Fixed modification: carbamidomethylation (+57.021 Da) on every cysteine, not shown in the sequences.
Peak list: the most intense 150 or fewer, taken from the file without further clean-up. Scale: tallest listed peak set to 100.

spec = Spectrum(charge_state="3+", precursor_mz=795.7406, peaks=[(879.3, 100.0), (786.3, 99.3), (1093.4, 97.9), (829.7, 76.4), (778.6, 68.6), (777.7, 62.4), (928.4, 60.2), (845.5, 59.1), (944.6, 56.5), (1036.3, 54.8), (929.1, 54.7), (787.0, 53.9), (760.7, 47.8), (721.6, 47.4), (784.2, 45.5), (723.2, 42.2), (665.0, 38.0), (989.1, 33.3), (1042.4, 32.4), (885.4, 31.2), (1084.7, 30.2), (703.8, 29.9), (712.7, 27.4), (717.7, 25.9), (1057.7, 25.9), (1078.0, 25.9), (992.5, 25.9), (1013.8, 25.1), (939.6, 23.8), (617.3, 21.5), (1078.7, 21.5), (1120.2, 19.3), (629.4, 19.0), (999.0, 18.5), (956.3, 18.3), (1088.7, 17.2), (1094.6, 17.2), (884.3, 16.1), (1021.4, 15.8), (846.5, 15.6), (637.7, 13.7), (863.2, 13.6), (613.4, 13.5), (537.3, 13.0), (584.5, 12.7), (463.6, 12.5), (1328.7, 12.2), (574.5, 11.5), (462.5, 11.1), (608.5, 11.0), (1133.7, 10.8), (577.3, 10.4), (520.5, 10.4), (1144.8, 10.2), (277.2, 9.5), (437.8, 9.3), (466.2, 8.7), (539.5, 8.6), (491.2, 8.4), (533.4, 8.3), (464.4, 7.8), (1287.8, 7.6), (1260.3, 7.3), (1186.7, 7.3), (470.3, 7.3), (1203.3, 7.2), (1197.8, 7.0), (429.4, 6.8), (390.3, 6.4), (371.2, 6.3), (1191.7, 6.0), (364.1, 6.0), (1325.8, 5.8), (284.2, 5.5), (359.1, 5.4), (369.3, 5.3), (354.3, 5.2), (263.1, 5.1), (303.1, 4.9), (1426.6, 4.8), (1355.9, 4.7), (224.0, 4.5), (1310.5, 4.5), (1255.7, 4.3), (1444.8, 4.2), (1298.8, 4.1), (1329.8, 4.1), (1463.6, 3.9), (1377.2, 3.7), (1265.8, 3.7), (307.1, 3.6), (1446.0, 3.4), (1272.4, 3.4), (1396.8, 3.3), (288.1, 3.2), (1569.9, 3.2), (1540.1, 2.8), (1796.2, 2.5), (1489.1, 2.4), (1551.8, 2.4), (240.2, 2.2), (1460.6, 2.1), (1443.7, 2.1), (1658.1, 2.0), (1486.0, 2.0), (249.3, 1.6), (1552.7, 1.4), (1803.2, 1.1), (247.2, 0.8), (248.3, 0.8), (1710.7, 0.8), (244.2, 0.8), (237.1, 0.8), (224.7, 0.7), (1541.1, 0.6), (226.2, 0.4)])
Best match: SLNSQVVSCHSELVDINISGVK
Confidence in the match: secure, 99%
Elemental formula: C100H169N29O36S
Mass error: -0.3 ppm
Bonds covered: 16 of 21
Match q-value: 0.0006
Source protein: Homoserine kinase (thrB, A6QGN2)
Protein's organism: Staphylococcus aureus
Residues whose order the peaks leave open: S1-L2, C9-H10, D15-I16, N17-I18, G20-V21
Identified fragments:
m/z 303.1: y3+
m/z 390.3: y4+
m/z 617.3: y6+
m/z 629.4: b6+
m/z 637.7: y12++
m/z 665.0: b12++
m/z 721.6: b13++
m/z 786.3: y14++
m/z 829.7: y15++
m/z 845.5: y8+
m/z 846.5: y8+ 13C
m/z 879.3: y16++
m/z 885.4: b16++
m/z 928.4: y17++
m/z 944.6: y9+
m/z 992.5: y18++
m/z 999.0: b18++
m/z 1036.3: y19++
m/z 1042.4: b19++
m/z 1057.7: y10+
m/z 1093.4: y20++
m/z 1120.2: b21++
m/z 1186.7: y11+
m/z 1255.7: y12-H2O+
m/z 1310.5: b12-H2O+
m/z 1328.7: b12+
m/z 1329.8: b12+ 13C

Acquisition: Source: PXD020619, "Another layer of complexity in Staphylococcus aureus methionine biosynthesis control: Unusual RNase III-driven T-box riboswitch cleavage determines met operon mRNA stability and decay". The sample comes from Staphylococcus aureus subsp. aureus str. Newman. Experimental condition: strain: Newman; material: cells; medium: chemically defined medium without methionine; treatment: methionine addition after methionine deprivation; dose: 10 mM methionine. The digestion used trypsin. Fragment tolerance: 0.5 m/z.